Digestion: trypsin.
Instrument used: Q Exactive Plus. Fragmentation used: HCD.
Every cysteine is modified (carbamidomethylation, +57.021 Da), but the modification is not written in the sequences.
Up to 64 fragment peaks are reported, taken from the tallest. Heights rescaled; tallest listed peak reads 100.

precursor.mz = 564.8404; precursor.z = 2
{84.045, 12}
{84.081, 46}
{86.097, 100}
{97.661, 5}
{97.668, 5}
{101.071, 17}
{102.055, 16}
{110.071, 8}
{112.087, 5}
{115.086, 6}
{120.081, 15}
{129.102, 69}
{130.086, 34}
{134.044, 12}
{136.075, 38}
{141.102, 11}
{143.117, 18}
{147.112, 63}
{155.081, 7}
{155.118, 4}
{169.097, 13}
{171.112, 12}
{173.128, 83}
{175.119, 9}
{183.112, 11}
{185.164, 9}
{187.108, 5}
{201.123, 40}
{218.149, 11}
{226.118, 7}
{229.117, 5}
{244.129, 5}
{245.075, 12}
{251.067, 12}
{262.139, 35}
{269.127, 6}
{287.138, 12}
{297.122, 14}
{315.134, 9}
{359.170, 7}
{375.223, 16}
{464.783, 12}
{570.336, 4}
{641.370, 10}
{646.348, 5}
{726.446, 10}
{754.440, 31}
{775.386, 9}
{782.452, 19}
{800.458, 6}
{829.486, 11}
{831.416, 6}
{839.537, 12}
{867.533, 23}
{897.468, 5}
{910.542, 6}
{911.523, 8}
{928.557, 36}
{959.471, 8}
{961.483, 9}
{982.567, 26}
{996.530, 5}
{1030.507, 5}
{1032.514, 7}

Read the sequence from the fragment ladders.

Taking the precursor at m/z 564.8404 with its charge of 2+, we get a neutral mass of 1127.666 Da.

y ladder from the C-terminus, baseline water + proton = 19.018:
y1 147.112: +128.094 = K
y2 262.139: +115.027 = D
y3 375.223: +113.084 = L/I
y? 829.486: +454.263 = a gap (residues unknown)
y? 928.557: +99.071 = V
Delta (MH+ - last y): 200.12 = a gap consistent with L/I + S, or T + V

With a proton (1.007) as the starting point, the b ladder from the N-terminus reads:
b2 201.123: +200.116 = a gap consistent with L/I + S, or T + V
b? 570.336: +369.213 = a gap (residues unknown)
b? 641.370: +71.034 = A
b? 867.533: +226.163 = maybe L/I + L/I
b? 982.567: +115.034 = D
The last b ion falls 128.10 short of MH+ minus water, which corresponds to K

Joining the ladders at b 570.336 and y 829.486: 270.14 = a gap consistent with N + R
Joining the ladders at b 641.370 and y 375.223: 113.09 = L/I

What the steps support is [200.116 Da]V[270.14 Da]ALLDK; they leave the rest open. L stands for leucine or isoleucine, which have the same mass.

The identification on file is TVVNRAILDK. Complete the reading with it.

Gap 200.116 -> TV (200.116)
Gap 270.14 -> NR (270.144)
Whole peptide: calculated 1127.666 Da, measured 1127.666.

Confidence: confident, 99%
Peak labels: 84.08 [K-NH3 immonium] | 86.10 [L/I immonium] | 112.09 [R-NH3 immonium] | 129.10 [y1-H2O] | 130.09 [y1-NH3] | 147.11 [y1] | 173.13 [a2] | 183.11 [b2-H2O] | 201.12 [b2] | 229.12 [int(LD)] | 244.13 [y2-H2O] | 262.14 [y2] | 375.22 [y3] | 464.78 [y8++] | 570.34 [b5] | 641.37 [b6] | 829.49 [y7] | 867.53 [b8] | 910.54 [y8-H2O] | 911.52 [y8-NH3] | 928.56 [y8] | 982.57 [b9]